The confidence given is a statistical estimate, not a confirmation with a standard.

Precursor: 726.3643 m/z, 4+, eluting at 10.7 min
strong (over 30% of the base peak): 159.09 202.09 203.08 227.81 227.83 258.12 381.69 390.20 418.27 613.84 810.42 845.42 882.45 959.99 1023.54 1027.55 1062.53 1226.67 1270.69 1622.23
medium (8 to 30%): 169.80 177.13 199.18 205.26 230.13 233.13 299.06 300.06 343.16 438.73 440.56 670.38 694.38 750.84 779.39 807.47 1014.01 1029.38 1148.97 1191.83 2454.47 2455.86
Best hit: WAIHRDPPAFEDQSTKSEIFETGIK (confidence 90%)
Modifications: none; Chemical formula: C131H196N34O41; Monoisotopic mass: 2901.4297 Da; Precursor error: -0.6 ppm; Share of listed intensity explained: 35%; Protein match: ATP synthase subunit beta (atpD, Q0PC30); Organism: Campylobacter jejuni; Neutral mass: 2901.428 Da
Peak annotations: 159.09 = Imm-W | 230.13 = a2 | 258.12 = b2 | 381.69 = b6-NH3^2 | 390.20 = b6^2 | 418.27 = y4 | 438.73 = b7^2 | 694.38 = y6 | 779.39 = b6 | 807.47 = y7 | 882.45 = y23^3 | 1014.01 = y18^2 | 1023.54 = y9 | 1062.53 = y19^2

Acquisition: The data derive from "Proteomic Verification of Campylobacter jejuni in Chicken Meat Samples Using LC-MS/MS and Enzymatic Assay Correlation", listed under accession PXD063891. The sample comes from Campylobacter jejuni. Recorded for this sample: material: bacterial colonies isolated from retail chicken meat; medium: selective agar, microaerobic, 37 °C; extract: whole-cell lysate, in-gel trypsin digest. Proteolytic enzyme: trypsin. Data were collected on Orbitrap Exploris 240.